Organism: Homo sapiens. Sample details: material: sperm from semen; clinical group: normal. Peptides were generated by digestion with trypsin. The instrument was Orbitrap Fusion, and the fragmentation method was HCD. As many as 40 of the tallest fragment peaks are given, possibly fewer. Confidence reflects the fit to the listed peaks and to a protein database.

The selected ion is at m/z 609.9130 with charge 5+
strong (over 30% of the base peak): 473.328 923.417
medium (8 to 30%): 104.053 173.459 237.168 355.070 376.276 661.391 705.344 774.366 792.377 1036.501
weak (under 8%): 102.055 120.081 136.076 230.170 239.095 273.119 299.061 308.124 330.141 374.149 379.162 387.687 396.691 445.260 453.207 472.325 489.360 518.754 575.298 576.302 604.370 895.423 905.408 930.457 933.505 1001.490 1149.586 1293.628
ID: (tmt)-SQMESMLISGYALNC(cam)VVGSQGMPK(tmt), probability 99%
Mods: a TMT 6/10/11-plex tag on the N-terminus, carbamidomethylation on C15 and a TMT 6/10/11-plex tag on K24
Calculated monoisotopic mass: 3044.5209 Da
Intensity explained: 81%
Bond coverage: 13 of 23
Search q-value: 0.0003
Protein match: T-complex protein 1 subunit alpha (TCP1, P17987)
Protein's organism: Homo sapiens
Precursor neutral mass: 3044.529 Da
Residues the ladder does not order: S1-Q2, S9-G10, Y11-V17, G18-Q20
Marked peaks:
ion	m/z
Imm-E	102.06
Imm-M	104.05
Imm-Y	136.08
whole tag	230.17
y2 2+	237.17
int. GSQ	273.12
int. SGY	308.12
int. GSQG	330.14
int. NC(cam)V	374.15
y1	376.28
int. SGYA	379.16
b2	445.26
y2	473.33
b3	576.30
y3	604.37
y4	661.39
b4	705.34
b5-H2O	774.37
b5	792.38
a6	895.42
b6-H2O	905.41
b6	923.42
y7	933.51
b7	1036.50
b8	1149.59
b10	1293.63